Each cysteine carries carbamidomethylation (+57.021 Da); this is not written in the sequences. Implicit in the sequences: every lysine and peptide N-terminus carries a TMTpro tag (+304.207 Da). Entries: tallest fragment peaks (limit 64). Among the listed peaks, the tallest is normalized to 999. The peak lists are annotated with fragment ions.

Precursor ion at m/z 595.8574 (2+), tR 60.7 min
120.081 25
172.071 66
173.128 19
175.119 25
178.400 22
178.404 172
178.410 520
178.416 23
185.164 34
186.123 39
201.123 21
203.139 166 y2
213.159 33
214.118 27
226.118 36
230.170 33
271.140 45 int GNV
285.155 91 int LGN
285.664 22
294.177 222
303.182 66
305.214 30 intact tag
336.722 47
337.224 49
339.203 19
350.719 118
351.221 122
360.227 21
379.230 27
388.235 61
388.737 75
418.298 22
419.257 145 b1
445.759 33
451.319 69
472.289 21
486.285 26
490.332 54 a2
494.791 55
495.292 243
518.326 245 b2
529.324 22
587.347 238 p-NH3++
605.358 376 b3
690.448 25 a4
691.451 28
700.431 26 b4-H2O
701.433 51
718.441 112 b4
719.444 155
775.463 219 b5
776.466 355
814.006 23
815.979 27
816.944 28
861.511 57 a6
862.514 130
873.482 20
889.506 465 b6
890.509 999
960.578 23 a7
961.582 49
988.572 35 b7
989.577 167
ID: NVSLGNVLA
Chance of being right: 0.99
Not ruled out: none
Modified residues: only the fixed ones | Molecular formula: C46[13C]7H92N12[15N]2O16 | Calculated mass: 1189.6991 Da | Mass error: +0.9 ppm | Intensity explained: 34% | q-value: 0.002 | Species: Homo sapiens | Precursor neutral mass: 1189.700 Da | Termini: one end was not made by the enzyme | Order not fixed by the main ion series: L8-A9

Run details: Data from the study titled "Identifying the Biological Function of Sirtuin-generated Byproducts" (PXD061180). This one is from Homo sapiens. The study asks whether O-acetyl-ADP-ribose, a byproduct of sirtuin deacetylation, and related metabolites bind proteins. HCT116 cell lysates were treated with water or each metabolite, heated over a temperature gradient, and the soluble proteome was quantified in one TMTpro multiplex using a proteome integral solubility (PISA) assay. The runs are basic reversed-phase fractions of that single multiplex. Sample conditions: strain: HCT116; material: cell lysate; extract: soluble fraction after 48-58 °C heat gradient; multiplexed treatments: water control, O-acetyl-ADP-ribose, ADP-ribose, nicotinamide, NAD, AMP (1 mM each). Protease: trypsin. Acquisition: HCD on Orbitrap Fusion Lumos.